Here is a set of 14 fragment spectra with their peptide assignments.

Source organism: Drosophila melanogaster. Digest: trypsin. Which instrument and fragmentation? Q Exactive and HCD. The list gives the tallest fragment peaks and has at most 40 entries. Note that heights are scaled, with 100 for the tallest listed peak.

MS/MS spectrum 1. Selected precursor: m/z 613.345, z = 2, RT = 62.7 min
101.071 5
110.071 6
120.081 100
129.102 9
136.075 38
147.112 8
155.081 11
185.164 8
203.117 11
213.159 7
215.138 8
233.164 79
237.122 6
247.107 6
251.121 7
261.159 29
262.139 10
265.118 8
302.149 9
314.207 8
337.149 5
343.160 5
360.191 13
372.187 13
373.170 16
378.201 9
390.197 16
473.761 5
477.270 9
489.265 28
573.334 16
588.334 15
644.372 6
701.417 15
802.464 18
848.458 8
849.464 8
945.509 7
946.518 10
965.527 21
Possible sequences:
  FLYTLVVQDK (prob. 99%)
Bonds covered: 8 of 9 | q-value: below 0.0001 | Protein: Large ribosomal subunit protein eL38 (RpL38, Q9W5N2) | Residues: 41-50
Assignments:
imm Q	101.071
imm F	120.081
y1-H2O	129.102
imm Y	136.075
y1	147.112
internal-LV-CO	185.164
internal-LV	213.159
internal-TL	215.138
a2	233.164
internal-YT-CO	237.122
internal-YT-H2O	247.107
b2	261.159
y2	262.139
internal-YT	265.118
internal-TLV	314.207
internal-VQD	343.160
internal-LYT-H2O	360.191
y3-H2O	372.187
y3-NH3	373.170
internal-LYT	378.201
y3	390.197
internal-YTLV	477.270
y4	489.265
y5	588.334
y6	701.417
y7	802.464
y8	965.527

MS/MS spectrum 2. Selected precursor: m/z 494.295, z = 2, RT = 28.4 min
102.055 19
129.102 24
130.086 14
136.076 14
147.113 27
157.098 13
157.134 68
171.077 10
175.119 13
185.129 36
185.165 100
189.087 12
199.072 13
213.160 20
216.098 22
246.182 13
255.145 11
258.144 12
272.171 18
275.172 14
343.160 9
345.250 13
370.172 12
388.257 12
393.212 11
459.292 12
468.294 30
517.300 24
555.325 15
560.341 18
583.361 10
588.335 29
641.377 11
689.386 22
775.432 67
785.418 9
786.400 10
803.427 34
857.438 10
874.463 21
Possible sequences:
  VISQTALQK (prob. 99%)
Bonds covered: 6 of 8 | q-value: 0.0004 | Protein: Nucleolar GTP-binding protein 2 (Ns2, Q7JXU4) | Residues: 93-101
Assignments:
y1-H2O	129.102
y1-NH3	130.086
y1	147.113
a2	185.165
b2	213.160
y2-NH3	258.144
y2	275.172
y3	388.257
y4	459.292
y5	560.341
y7	775.432

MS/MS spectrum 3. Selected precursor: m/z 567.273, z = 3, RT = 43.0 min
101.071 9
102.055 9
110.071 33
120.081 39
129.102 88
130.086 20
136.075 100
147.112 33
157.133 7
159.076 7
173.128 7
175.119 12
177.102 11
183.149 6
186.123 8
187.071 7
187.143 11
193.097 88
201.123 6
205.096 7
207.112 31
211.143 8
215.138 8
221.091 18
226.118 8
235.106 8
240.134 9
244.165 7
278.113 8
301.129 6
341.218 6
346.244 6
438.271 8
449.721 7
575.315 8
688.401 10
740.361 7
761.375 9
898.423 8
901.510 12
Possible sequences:
  GYGFITYHNADDAKK (prob. 90%)
Bonds covered: 6 of 14 | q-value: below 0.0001 | Protein: Caper, isoform A (Caper, Q9VM49) | Residues: 377-391
Assignments:
imm H	110.071
imm F	120.081
y1-H2O	129.102
y1-NH3	130.086
imm Y	136.075
y1	147.112
internal-AD-CO	159.076
internal-GF-CO	177.102
internal-AD	187.071
internal-IT-CO	187.143
a2	193.097
internal-GF	205.096
internal-IT	215.138
b2	221.091
b3	278.113
internal-YH	301.129
y3	346.244
y8++	449.721
y13++	740.361
y7	761.375

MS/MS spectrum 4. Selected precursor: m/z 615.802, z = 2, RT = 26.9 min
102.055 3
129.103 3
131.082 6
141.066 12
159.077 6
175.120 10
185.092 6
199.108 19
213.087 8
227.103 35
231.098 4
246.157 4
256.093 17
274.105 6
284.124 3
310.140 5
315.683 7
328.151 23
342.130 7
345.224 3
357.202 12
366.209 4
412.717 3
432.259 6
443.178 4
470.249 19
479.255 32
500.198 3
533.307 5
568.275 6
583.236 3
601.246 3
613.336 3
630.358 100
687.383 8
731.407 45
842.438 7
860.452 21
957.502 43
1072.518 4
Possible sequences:
  ASDPETPTSVAR (prob. 99%)
Bonds covered: 10 of 11 | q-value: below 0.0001 | Protein: Proteasomal ubiquitin receptor ADRM1 homolog (Rpn13, Q7K2G1) | Residues: 362-373
Assignments:
imm E	102.055
a2	131.082
b2-H2O	141.066
b2	159.077
y1	175.120
internal-DP-CO	185.092
internal-TP	199.108
internal-DP	213.087
internal-PE	227.103
internal-ET	231.098
y2	246.157
b3-H2O	256.093
b3	274.105
internal-PET-H2O	310.140
y6++	315.683
internal-PET	328.151
internal-DPE	342.130
y3	345.224
y7-H2O++	357.202
y7++	366.209
y4	432.259
internal-DPET	443.178
y9-H2O++	470.249
y9++	479.255
b5	500.198
y5	533.307
b6-H2O	583.236
b6	601.246
y6-NH3	613.336
y6	630.358
y7	731.407
y8-H2O	842.438
y8	860.452
y9	957.502
y10	1072.518

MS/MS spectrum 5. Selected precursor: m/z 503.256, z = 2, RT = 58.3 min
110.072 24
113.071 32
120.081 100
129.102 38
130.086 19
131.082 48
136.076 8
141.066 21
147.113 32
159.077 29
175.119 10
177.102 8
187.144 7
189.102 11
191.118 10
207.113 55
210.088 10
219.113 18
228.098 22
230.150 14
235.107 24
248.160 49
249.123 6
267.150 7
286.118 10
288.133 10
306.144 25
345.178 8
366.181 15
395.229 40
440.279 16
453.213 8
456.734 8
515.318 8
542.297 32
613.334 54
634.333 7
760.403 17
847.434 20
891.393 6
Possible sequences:
  GTSFAFFTK (prob. 99%)
Bonds covered: 7 of 8 | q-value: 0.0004 | Protein: ATP-dependent RNA helicase p62 (Rm62, P19109) | Residues: 628-636
Assignments:
imm F	120.081
y1-H2O	129.102
y1-NH3	130.086
a2	131.082
b2-H2O	141.066
y1	147.113
b2	159.077
internal-FA-CO	191.118
internal-SF-CO	207.113
internal-FA	219.113
b3-H2O	228.098
y2-H2O	230.150
internal-SF	235.107
y2	248.160
internal-FT	249.123
internal-SFA-H2O	288.133
internal-SFA	306.144
internal-FAF	366.181
y3	395.229
internal-SFAF	453.213
y4	542.297
y5	613.334
y6	760.403
y7	847.434

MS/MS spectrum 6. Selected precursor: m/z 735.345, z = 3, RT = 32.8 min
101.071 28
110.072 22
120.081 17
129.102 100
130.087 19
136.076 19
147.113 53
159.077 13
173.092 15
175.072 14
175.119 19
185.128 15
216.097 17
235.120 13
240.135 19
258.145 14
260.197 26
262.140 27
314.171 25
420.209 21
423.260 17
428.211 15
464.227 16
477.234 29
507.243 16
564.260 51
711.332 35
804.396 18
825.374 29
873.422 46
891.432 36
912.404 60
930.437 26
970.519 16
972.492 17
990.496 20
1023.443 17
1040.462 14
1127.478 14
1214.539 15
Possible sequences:
  GATPHPATASVSSQSNFGSSADK (prob. 99%)
Bonds covered: 13 of 22 | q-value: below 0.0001
Assignments:
a2	101.071
imm H	110.072
imm F	120.081
y1-H2O	129.102
y1-NH3	130.087
y1	147.113
internal-AS	159.077
internal-AT	173.092
internal-SS	175.072
internal-SQ	216.097
internal-PH	235.120
internal-ASV-H2O	240.135
internal-ASV	258.145
y2	262.140
y4	420.209
internal-PATAS	428.211
b5	464.227
y5	507.243
y6	564.260
y7	711.332
b9	804.396
y8	825.374
b10-H2O	873.422
b10	891.432
y9	912.404
y19-H2O++	930.437
b11-H2O	972.492
b11	990.496
y10-NH3	1023.443
y10	1040.462
y12	1214.539

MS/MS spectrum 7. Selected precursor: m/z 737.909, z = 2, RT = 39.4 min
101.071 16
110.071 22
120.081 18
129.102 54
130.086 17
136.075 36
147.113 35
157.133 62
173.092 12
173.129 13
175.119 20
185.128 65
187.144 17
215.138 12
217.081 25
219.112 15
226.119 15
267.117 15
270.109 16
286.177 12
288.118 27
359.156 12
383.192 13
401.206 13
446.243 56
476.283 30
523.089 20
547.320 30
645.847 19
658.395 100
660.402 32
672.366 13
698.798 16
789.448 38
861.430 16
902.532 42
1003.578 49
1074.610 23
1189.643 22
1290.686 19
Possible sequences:
  LATDATLELASNKK (prob. 99%)
Bonds covered: 10 of 13 | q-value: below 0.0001 | Protein: Ribosomal L1 domain-containing protein CG13096 (CG13096, Q9VLK2) | Residues: 34-47
Assignments:
y1-H2O	129.102
y1-NH3	130.086
y1	147.113
a2	157.133
internal-AT	173.092
b2	185.128
internal-TL-CO	187.144
internal-TL	215.138
internal-TD	217.081
internal-ATD-H2O	270.109
b3	286.177
internal-ATD	288.118
internal-ATDA	359.156
b4-H2O	383.192
b4	401.206
y4	476.283
y5	547.320
y12++	645.847
y6	660.402
y13-H2O++	672.366
y7	789.448
y8	902.532
y9	1003.578
y10	1074.610
y11	1189.643
y12	1290.686

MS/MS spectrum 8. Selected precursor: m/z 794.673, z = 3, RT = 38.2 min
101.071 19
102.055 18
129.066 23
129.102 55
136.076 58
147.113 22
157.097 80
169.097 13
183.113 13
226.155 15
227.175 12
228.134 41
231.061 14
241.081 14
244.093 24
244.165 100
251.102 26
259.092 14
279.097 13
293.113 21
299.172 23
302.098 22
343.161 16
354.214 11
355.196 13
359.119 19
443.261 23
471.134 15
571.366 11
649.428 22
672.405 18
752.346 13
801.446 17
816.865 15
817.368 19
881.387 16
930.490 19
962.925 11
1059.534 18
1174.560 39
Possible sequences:
  VGADDYEEDDVDEEETKAQPK (prob. 99%)
Bonds covered: 15 of 20 | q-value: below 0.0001
Assignments:
imm Q	101.071
imm E	102.055
internal-GA	129.066
a2	129.102
imm Y	136.076
y1	147.113
b2	157.097
y2-H2O	226.155
b3	228.134
internal-DD	231.061
internal-EE-H2O	241.081
internal-GAD	244.093
y2	244.165
internal-DY-CO	251.102
internal-EE	259.092
internal-DY	279.097
internal-YE	293.113
internal-ADD	302.098
b4	343.161
y3-H2O	354.214
y3-NH3	355.196
internal-GADD	359.119
y4	443.261
y6	672.405
y13++	752.346
y7	801.446
y14++	816.865
y14++ 13C	817.368
y15++	881.387
y8	930.490
y16++	962.925
y9	1059.534
y10	1174.560

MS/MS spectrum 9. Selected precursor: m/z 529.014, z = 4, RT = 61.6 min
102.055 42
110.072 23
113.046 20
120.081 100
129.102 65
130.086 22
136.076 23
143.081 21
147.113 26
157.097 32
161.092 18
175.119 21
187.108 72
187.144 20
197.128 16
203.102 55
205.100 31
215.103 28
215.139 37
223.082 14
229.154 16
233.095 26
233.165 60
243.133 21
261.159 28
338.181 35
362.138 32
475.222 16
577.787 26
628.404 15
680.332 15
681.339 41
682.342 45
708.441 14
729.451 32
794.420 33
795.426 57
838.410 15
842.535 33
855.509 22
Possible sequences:
  TMELIEELTEDKENYKK (prob. 90%)
Bonds covered: 5 of 16 | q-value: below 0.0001 | Protein: Heat shock protein 83 (Hsp83, P02828) | Residues: 405-421
Assignments:
imm E	102.055
y1-H2O	129.102
y1-NH3	130.086
imm Y	136.076
y1	147.113
a2	205.100
b2	233.095
b3	362.138
b4	475.222
y9++	577.787

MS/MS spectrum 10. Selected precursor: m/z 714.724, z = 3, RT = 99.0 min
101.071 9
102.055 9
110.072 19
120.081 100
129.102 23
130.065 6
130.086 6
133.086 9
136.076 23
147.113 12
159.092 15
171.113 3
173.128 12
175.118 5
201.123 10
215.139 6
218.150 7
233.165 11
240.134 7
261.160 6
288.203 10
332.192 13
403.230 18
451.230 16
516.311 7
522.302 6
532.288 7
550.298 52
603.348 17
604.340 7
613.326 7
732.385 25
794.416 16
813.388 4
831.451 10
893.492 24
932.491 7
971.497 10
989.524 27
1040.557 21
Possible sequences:
  ELAHVPFVFIGTVESIANAK (prob. 99%)
Bonds covered: 15 of 19 | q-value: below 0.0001 | Protein: Fragile X messenger ribonucleoprotein 1 homolog (Fmr1, Q9NFU0) | Residues: 337-356
Assignments:
a1	102.055
imm H	110.072
imm F	120.081
y1-H2O	129.102
y1-NH3	130.086
y1	147.113
internal-IG	171.113
y2-NH3	201.123
a2	215.139
y2	218.150
internal-FI-CO	233.165
internal-FI	261.160
y3	332.192
y4	403.230
b4	451.230
y5	516.311
a5	522.302
b5-H2O	532.288
b5	550.298
y6	603.348
y7	732.385
b7	794.416
y8	831.451
b8	893.492
y9	932.491
y10	989.524
b9	1040.557

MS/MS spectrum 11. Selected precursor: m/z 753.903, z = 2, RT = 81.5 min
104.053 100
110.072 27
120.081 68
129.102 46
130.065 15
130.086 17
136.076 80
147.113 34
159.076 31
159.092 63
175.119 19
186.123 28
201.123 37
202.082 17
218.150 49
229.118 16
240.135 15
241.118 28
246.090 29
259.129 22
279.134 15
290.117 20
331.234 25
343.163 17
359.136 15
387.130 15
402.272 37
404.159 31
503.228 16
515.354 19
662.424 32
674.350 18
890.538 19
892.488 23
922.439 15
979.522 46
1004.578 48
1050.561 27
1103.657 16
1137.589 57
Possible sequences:
  TGMNVNDIFLAIAK (prob. 99%)
Bonds covered: 11 of 13 | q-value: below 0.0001 | Protein: Ras-related protein Rab5 (Rab5, Q9V3I2) | Residues: 175-188
Assignments:
imm M	104.053
imm F	120.081
y1-H2O	129.102
y1-NH3	130.086
y1	147.113
b2	159.076
y2-NH3	201.123
y2	218.150
internal-DI	229.118
internal-MN	246.090
b3	290.117
y3	331.234
internal-NDI	343.163
b4-NH3	387.130
y4	402.272
b4	404.159
b5	503.228
y5	515.354
y6	662.424
y8	890.538
y9	1004.578

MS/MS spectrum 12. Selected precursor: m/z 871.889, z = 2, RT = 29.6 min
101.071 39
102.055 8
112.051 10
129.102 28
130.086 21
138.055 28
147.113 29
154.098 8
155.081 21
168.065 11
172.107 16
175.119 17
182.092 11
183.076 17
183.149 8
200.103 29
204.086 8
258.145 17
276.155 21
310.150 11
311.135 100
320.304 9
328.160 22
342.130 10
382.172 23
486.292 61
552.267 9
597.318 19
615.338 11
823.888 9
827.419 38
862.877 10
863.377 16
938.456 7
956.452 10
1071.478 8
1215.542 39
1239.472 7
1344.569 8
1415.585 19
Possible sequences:
  QAQAEGSDEPDEPIEK (prob. 99%)
Bonds covered: 11 of 15 | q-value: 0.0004
Assignments:
a1	101.071
imm E	102.055
y1-H2O	129.102
y1-NH3	130.086
y1	147.113
a2	172.107
b2-H2O	182.092
b2-NH3	183.076
b2	200.103
y2-H2O	258.145
y2	276.155
b3-H2O	310.150
b3-NH3	311.135
b3	328.160
internal-DEP	342.130
b4-NH3	382.172
y4	486.292
internal-PDEPI	552.267
y5-H2O	597.318
y5	615.338
y7	827.419
precursor-H2O++	862.877
precursor-NH3++	863.377
y8-H2O	938.456
y8	956.452
y9	1071.478
y11	1215.542
b12-H2O	1239.472
y12	1344.569

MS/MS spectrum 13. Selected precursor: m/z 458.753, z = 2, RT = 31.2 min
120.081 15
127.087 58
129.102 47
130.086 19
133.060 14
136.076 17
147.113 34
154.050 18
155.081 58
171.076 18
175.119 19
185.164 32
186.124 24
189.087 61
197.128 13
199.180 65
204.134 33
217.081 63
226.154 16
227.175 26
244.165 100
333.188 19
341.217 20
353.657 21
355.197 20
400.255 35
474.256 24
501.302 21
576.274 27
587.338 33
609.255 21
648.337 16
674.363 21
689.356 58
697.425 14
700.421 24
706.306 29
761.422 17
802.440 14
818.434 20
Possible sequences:
  SEILTEPK (prob. 99%)
Bonds covered: 5 of 7 | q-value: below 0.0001
Assignments:
y1-H2O	129.102
y1-NH3	130.086
y1	147.113
a2	189.087
b2	217.081
y2-H2O	226.154
y2	244.165
y3-H2O	355.197
y4	474.256
y5	587.338
y6	700.421

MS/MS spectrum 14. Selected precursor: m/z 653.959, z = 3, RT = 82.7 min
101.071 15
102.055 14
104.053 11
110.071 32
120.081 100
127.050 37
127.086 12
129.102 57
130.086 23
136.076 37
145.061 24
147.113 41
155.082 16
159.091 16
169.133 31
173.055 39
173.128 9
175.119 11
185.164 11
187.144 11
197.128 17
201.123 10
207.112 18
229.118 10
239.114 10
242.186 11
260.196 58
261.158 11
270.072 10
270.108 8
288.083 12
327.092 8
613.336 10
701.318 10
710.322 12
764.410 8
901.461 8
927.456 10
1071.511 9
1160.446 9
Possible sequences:
  GDDGPVEEMEHEIFDLK (prob. 90%)
Bonds covered: 7 of 16 | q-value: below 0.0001 | Protein: Putative rRNA methyltransferase (dSpb1, Q9VXK5) | Residues: 396-412
Assignments:
imm E	102.055
imm M	104.053
imm H	110.071
imm F	120.081
internal-GP-CO	127.086
y1-H2O	129.102
y1-NH3	130.086
a2	145.061
y1	147.113
internal-GP	155.082
internal-PV-CO	169.133
b2	173.055
internal-PV	197.128
internal-VE-CO	201.123
internal-VE	229.118
y2-H2O	242.186
y2	260.196
internal-IF	261.158
b3-H2O	270.072
internal-DGP	270.108
b3	288.083
b4-H2O	327.092
y11-H2O++	701.318
y11++	710.322
y6	764.410
y7	901.461